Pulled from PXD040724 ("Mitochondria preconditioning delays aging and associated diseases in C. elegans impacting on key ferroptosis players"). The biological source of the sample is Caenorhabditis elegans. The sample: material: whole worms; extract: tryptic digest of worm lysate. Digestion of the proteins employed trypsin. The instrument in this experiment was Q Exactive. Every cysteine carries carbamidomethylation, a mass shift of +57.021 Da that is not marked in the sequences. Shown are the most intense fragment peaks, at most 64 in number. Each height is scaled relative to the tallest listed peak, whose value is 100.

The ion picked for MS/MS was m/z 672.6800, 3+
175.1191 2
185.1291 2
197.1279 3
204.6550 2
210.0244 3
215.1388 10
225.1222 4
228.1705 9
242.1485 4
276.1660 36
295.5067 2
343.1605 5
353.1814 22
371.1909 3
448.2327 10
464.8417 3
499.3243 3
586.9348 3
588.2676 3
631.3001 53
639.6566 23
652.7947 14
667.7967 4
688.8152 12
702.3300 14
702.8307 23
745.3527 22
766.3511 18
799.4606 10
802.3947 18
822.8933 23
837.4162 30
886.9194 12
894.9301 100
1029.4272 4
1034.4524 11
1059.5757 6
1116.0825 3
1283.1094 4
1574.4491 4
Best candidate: VKDALIDARPSSAEDCIR, fairly high, 90%
Matched intensity: 52%
Backbone bonds with an ion: 9 of 17
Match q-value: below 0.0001
Species: Caenorhabditis elegans
Measured neutral mass: 2015.018 Da
What each peak is: y16++ at 894.9301, y11++ at 631.3001, y15++ at 837.4162, y17+++ at 639.6566, y13++ at 745.3527, y12++ at 688.8152, y9 at 1034.4524, y3 at 448.2327, b2 at 228.1705, int. PSSA at 343.1605, y1 at 175.1191, int. AL at 185.1291